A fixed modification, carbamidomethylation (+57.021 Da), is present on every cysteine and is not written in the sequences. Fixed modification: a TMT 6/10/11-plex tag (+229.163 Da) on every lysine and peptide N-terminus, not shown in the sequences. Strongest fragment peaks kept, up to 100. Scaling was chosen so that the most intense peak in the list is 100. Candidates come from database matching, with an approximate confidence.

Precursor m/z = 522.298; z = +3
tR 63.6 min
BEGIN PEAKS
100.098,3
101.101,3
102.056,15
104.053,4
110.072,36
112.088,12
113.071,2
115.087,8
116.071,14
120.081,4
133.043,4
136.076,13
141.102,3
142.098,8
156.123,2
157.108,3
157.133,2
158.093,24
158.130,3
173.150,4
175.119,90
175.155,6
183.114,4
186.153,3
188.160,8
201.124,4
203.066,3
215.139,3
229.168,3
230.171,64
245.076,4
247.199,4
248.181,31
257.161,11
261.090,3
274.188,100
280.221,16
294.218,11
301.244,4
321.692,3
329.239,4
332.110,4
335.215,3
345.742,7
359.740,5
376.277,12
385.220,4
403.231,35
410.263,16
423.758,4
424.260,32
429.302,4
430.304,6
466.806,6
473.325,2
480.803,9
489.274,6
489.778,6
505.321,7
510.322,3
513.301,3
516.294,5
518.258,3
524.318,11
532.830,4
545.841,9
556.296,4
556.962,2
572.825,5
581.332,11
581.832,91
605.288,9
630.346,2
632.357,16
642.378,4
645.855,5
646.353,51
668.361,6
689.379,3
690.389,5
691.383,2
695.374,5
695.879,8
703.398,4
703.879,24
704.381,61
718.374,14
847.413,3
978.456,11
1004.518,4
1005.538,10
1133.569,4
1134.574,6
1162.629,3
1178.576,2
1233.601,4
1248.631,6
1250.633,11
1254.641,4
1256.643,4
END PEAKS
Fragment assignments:
y2 274.188
b6++ 581.832
y1 175.119
tag ion 230.171
b7++ 646.353
y3 403.231
b3++ 424.260
y1-NH3 158.093
imm E 102.056
y6 718.374
imm R-NH3 112.088
b5++ 524.318
b1++ 294.218
y2-NH3 257.161
y8 978.456
y5 605.288
b4++ 480.803
b6-H2O++ 572.825
b2++ 359.740
precursor-H2O+++ 516.294
int(LS-H2O) 183.114
int(LS) 201.124
imm M 104.053
int(SDE) 332.110
int(DE) 245.076
y3-H2O 385.220
y7 847.413
y1-H2O 157.108
int(ME) 261.090
y4 518.258
int(SD) 203.066
Interpretation: KMELSDEVR
Est. probability: 0.99
Could also be: nothing close
Mods: only the fixed ones
Elemental formula: C61[13C]8H119N15[15N]2O21S
Bond coverage: 8 of 8
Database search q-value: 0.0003
Protein match: Apolipoprotein B (APOB, E1BNR0)
Location: 530-538
Measured neutral mass: 1563.872 Da

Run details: The sample comes from Bos taurus. Conditions of this sample: material: serum. Proteolysis was carried out with trypsin. The mass spectrometer was Q Exactive.